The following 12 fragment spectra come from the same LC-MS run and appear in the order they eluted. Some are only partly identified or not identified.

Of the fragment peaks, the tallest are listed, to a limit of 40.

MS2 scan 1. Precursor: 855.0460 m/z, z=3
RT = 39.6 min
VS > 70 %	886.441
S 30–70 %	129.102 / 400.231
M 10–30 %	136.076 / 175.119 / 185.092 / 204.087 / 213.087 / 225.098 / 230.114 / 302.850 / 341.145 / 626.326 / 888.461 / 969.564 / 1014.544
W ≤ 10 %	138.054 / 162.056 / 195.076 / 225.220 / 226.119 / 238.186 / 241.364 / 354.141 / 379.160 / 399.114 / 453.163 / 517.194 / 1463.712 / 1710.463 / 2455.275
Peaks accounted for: y1 at 175.119, y4 at 400.231, y6 at 626.326, y8 at 886.441, y9 at 1014.544, b2 at 213.087, b3 at 341.145, b2-H2O at 195.076, b4-NH3 at 453.163, a2 at 185.092, int. PQ at 226.119, Y immonium at 136.076
Sequences that fit: {"DPQEDGDITEDNGYKPYPEGPAR": "fairly high, 90%"}
Molecular formula: C109H159N29O43
Monoisotopic mass: 2562.1147 Da
Protein: Glutamate carboxypeptidase, putative (AFUA_1G03740, Q4WK46)
Protein positions: 262-284
Residues whose order the peaks leave open: D1-P2, E4-Y14, P16-Y17, P18-E19, G20-A22

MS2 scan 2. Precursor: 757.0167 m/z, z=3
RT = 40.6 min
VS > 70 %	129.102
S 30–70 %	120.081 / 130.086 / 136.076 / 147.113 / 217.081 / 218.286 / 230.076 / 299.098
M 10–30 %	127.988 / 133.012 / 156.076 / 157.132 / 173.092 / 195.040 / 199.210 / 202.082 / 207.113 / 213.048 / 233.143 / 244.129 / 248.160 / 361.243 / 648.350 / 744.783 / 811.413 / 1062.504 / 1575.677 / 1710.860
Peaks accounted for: y1 at 147.113, y2 at 248.160, y3 at 361.243, y6 at 648.350, y7 at 811.413, y9 at 1062.504, b2 at 230.076, y1-H2O at 129.102, y1-NH3 at 130.086, b2-NH3 at 213.048, b3-H2O at 299.098, a2 at 202.082, int. SE at 217.081, int. DK at 244.129, F immonium at 120.081, Y immonium at 136.076
Sequences that fit: {"DNSEASFGGVDKNHYTGELTK": "fairly high, 90%"}
Molecular formula: C96H145N27O37
Monoisotopic mass: 2268.0295 Da
Residues whose order the peaks leave open: D1-N2, S3-K12, N13-H14, T16-E18

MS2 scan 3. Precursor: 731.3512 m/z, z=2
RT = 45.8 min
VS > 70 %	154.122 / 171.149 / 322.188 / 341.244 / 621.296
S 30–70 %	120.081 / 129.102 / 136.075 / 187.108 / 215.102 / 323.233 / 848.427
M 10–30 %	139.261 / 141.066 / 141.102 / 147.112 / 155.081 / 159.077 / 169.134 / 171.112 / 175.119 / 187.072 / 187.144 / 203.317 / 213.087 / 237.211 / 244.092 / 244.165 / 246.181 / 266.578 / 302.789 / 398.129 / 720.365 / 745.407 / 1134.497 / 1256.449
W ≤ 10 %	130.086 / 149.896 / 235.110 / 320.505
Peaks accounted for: y1 at 175.119, y2 at 322.188, y5 at 621.296, y6 at 720.365, y8 at 848.427, b2 at 215.102, a2 at 187.108, int. DGA at 244.092, F immonium at 120.081
Sequences that fit: {"DVIGNDGAVPSDFR": "high, 99%"}
Molecular formula: C62H96N18O23
Monoisotopic mass: 1460.6896 Da
Residues whose order the peaks leave open: D1-V2, I3-D6, G7-A8, P10-D12

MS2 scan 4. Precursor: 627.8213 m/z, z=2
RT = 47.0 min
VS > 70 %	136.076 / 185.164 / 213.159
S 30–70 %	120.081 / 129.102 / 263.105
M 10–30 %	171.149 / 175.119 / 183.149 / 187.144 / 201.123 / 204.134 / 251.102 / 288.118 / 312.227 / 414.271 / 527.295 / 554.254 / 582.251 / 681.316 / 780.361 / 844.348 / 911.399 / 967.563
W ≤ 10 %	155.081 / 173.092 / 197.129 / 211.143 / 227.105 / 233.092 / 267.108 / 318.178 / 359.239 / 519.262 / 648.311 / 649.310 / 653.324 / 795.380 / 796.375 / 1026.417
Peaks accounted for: y2 at 263.105, y7 at 844.348, b2 at 213.159, b3 at 312.227, a2 at 185.164
Sequences that fit: {"VLVVSIDEHPM[Oxidation]": "very low, 30%"}

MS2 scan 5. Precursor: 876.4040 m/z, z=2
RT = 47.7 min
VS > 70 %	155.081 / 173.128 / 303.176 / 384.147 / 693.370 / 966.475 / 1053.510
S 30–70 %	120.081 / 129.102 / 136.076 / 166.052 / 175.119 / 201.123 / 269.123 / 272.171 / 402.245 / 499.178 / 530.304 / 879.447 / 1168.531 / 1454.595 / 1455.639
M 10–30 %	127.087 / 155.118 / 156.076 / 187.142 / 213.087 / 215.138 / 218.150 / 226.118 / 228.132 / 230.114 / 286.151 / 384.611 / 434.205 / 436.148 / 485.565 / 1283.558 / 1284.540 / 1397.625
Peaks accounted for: y1 at 175.119, y3 at 303.176, y4 at 402.245, y5 at 530.304, y6 at 693.370, y7 at 879.447, y8 at 966.475, y9 at 1053.510, y10 at 1168.531, y11 at 1283.558, b2 at 201.123, y3-NH3 at 286.151, a2 at 173.128, int. PG-CO at 127.087, int. PG at 155.081, int. QV at 228.132, int. PGN at 269.123, int. PGNDD at 499.178, Y immonium at 136.076
Sequences that fit: {"SLPGNDDSSWYQVGAR": "high, 99%"}
Molecular formula: C75H110N22O27
Monoisotopic mass: 1750.7911 Da
Protein: Glycosyl hydrolase, putative (AFUA_4G00390, Q4W962)
Protein positions: 51-66
Residues whose order the peaks leave open: S1-L2, P3-N5, G14-A15

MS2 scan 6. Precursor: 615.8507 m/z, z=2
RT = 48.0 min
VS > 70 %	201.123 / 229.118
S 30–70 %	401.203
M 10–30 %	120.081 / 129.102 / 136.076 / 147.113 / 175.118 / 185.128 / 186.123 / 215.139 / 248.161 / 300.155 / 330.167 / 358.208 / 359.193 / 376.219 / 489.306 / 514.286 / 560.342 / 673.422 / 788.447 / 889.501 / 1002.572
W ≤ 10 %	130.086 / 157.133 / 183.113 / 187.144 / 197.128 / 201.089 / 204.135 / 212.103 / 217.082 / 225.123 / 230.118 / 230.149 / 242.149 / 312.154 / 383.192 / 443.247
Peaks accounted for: y1 at 147.113, y2 at 248.161, y3 at 376.219, y4 at 489.306, y5 at 560.342, y6 at 673.422, y7 at 788.447, y8 at 889.501, y9 at 1002.572, b2 at 229.118, b4 at 443.247, y1-H2O at 129.102, y1-NH3 at 130.086, y2-H2O at 230.149, y3-H2O at 358.208, y3-NH3 at 359.193, a2 at 201.123, int. LA-CO at 157.133, int. LA at 185.128, int. IT-CO at 187.144, int. IT-H2O at 197.128, int. IT at 215.139, int. TD at 217.082, int. IQ at 242.149, int. DLA at 300.155, int. ITD-H2O at 312.154, int. ITD at 330.167, int. TDLA at 401.203
Sequences that fit: {"VEITDLAIQTK": "high, 99%"}
Molecular formula: C54H95N13O19
Monoisotopic mass: 1229.6867 Da
Residues whose order the peaks leave open: V1-E2

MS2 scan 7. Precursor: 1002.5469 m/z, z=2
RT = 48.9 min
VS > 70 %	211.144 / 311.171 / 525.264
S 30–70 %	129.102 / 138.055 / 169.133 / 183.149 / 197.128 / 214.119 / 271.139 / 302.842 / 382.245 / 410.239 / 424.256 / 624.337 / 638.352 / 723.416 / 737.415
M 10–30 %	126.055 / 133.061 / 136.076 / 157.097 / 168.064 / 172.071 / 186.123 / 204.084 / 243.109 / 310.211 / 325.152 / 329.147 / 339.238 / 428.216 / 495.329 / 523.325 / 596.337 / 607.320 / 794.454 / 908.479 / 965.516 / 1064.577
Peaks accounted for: y1 at 133.061, b2 at 211.144, b3 at 310.211, b4 at 424.256, b5 at 523.325, b6 at 638.352, b7 at 737.415, a2 at 183.149, a5 at 495.329, int. ANG at 243.109, int. NGV at 271.139, int. PVN at 311.171, int. NVD at 329.147, int. PIK at 339.238, int. PVNV at 410.239, int. VNVD at 428.216, int. PVNVD at 525.264, int. PVNVDV at 624.337
Sequences that fit: {"IPVNVDVPIKGNNVANGVAN": "fairly high, 85%"}
Molecular formula: C87H146N26O28
Monoisotopic mass: 2003.0800 Da
Residues whose order the peaks leave open: I1-P2, P8-A19

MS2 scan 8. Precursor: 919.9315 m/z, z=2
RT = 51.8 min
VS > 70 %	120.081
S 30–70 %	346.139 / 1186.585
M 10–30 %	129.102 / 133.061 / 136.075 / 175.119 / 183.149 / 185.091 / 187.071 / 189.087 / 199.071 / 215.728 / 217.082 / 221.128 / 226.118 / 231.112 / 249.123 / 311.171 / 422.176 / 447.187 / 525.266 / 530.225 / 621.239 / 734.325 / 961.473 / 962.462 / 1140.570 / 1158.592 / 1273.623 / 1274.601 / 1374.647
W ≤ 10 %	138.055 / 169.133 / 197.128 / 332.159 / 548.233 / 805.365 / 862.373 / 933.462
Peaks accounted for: y1 at 175.119, y8 at 961.473, y10 at 1186.585, y11 at 1273.623, b2 at 217.082, b2-H2O at 199.071, b3-H2O at 346.139, b4-H2O at 447.187, b5-H2O at 548.233, a2 at 189.087, int. SP at 185.091, int. GE at 187.071, int. TF-CO at 221.128, int. PQ at 226.118, int. TF-H2O at 231.112, int. TF at 249.123, F immonium at 120.081
Sequences that fit: {"DTFTTSPQGET[Formyl]WTAIR": "very low, 20%", "DTFTTSPQGETWT[Formyl]AIR": "very low, 20%"}

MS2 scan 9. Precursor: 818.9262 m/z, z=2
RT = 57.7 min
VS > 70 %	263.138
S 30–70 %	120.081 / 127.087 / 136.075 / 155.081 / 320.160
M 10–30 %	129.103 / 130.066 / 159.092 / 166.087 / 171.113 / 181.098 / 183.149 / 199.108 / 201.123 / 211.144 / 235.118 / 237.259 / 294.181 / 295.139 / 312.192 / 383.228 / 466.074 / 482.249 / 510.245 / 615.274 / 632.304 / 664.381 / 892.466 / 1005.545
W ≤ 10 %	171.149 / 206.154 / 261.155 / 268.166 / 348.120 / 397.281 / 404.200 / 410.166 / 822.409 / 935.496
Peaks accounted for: y1 at 166.087, y2 at 263.138, y3 at 320.160, y6 at 632.304, b2 at 211.144, b3 at 312.192, b10 at 1005.545, y6-NH3 at 615.274, b3-H2O at 294.181, a2 at 183.149, int. PTLA at 383.228, int. PHFGA at 510.245, F immonium at 120.081
Sequences that fit: {"IPTLAPHFGAPSQGPF": "medium, 80%"}

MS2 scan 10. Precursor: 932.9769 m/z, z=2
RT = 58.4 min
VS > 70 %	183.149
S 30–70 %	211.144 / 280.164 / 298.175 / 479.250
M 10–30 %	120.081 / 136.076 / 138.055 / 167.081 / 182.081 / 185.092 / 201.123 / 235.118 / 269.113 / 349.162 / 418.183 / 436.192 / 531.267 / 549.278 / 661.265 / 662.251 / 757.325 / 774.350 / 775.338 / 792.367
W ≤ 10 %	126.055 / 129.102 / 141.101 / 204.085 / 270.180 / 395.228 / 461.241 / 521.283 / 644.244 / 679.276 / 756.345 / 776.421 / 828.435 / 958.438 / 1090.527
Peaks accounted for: y1 at 182.081, y2 at 269.113, y4 at 479.250, y7 at 776.421, b6 at 679.276, b7 at 792.367, y4-H2O at 461.241, b6-H2O at 661.265, b6-NH3 at 662.251, b7-H2O at 774.350, b7-NH3 at 775.338, b9-H2O at 958.438, int. SIP-H2O at 280.164, int. SIP at 298.175, int. PHN at 349.162, int. PSIP at 395.228, int. PHNS at 436.192, int. PHNSI at 549.278, Y immonium at 136.076
Sequences that fit: {"QDPHNSIPSIPSLPISY": "fairly high, 90%"}
Molecular formula: C84H129N21O27
Monoisotopic mass: 1863.9367 Da
Protein: Glutamate carboxypeptidase, putative (AFUA_1G03740, Q4WK46)
Protein positions: 318-334
Residues whose order the peaks leave open: Q1-S6, P8-I10, P11-L13, P14-I15

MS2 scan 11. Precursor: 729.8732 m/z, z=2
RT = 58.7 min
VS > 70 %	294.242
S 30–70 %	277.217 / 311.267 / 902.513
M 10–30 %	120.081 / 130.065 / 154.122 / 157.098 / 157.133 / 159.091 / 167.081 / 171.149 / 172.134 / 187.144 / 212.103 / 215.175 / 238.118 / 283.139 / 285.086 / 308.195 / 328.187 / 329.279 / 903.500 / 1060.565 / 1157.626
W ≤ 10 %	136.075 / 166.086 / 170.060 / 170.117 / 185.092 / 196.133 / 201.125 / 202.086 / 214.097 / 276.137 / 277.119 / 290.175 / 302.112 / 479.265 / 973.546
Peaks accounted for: y1 at 166.086, y7 at 902.513, y8 at 973.546, y9 at 1060.565, y10 at 1157.626, b2 at 302.112, y2-NH3 at 277.119, F immonium at 120.081, W immonium at 159.091
Sequences that fit: {"WDPSAPERILQF": "fairly high, 90%"}
Molecular formula: C68H99N17O19
Monoisotopic mass: 1457.7303 Da
Residues whose order the peaks leave open: W1-D2, P6-Q11

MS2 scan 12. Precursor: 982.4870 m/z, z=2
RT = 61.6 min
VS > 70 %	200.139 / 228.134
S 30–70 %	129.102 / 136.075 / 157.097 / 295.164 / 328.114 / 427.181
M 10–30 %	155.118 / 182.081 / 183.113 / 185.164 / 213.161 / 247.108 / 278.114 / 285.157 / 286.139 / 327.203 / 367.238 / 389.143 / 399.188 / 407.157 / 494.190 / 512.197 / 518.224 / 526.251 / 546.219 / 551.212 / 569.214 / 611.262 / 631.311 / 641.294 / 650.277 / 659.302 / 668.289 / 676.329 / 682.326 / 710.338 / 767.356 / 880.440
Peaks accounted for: y1 at 182.081, y2 at 295.164, b2 at 157.097, b3 at 286.139, b6 at 676.329, b5-NH3 at 546.219, b6-NH3 at 659.302, a2 at 129.102, int. NIG at 285.157, int. VIN at 327.203, int. PDD at 328.114, int. EYN-H2O at 389.143, int. EYN at 407.157, int. PDDV at 427.181, int. PSPDD at 512.197, int. PDDVV at 526.251, int. PSPDDV at 611.262, Y immonium at 136.075
Sequences that fit: {"GVEYNIGPSPDDVVINLY": "fairly high, 85%"}
Molecular formula: C89H134N20O30
Monoisotopic mass: 1962.9575 Da
Residues whose order the peaks leave open: G1-V2, Y4-I6, G7-N16

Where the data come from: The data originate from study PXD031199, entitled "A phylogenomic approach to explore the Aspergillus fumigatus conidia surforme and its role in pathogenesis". Sample conditions: material: conidial surface peptides (trypsin shaving); medium: potato dextrose agar. The digest was prepared with trypsin. Instrument | Q Exactive HF.